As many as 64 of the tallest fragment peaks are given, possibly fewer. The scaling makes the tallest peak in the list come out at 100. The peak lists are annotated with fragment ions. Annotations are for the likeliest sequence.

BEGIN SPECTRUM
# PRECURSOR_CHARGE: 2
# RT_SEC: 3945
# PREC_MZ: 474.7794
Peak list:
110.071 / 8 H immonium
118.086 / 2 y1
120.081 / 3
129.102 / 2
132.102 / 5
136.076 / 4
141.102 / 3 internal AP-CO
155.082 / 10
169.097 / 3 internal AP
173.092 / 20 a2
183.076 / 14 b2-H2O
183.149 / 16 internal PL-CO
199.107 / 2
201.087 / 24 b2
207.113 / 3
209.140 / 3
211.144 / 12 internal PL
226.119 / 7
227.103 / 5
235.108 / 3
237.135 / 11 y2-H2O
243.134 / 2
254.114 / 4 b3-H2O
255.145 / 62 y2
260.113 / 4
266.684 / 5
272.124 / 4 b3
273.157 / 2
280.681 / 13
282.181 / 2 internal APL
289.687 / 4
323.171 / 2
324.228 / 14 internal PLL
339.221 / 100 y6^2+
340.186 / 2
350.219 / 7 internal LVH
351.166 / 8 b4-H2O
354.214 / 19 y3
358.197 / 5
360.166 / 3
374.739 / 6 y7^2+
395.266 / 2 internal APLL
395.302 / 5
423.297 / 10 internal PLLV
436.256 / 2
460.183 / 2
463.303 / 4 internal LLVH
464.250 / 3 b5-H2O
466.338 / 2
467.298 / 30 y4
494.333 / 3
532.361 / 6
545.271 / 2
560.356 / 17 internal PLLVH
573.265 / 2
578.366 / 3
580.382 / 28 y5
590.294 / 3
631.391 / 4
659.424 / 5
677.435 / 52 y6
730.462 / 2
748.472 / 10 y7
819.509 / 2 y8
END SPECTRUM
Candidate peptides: {"EAAPLLVHV": "99%"}
Modifications: none | Explained intensity: 80% | Bond coverage: 8 of 8 | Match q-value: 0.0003 | Protein match: Kelch-like protein 6 (KLHL6, Q8WZ60) | Organism: Homo sapiens | Observed mass: 947.544 Da | Stretches of unproven order: none

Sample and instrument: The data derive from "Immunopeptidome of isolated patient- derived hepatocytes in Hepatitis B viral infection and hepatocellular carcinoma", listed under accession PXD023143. Source species: Homo sapiens. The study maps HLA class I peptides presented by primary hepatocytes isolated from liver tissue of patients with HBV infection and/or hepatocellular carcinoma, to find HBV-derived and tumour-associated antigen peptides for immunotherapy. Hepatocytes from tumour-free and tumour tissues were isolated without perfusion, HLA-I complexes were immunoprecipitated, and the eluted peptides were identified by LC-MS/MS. The sample: extract: HLA-I bound peptides (immunoprecipitation). There was no protease digestion in this experiment. The instrument was Orbitrap Fusion Lumos, and the fragmentation method was HCD.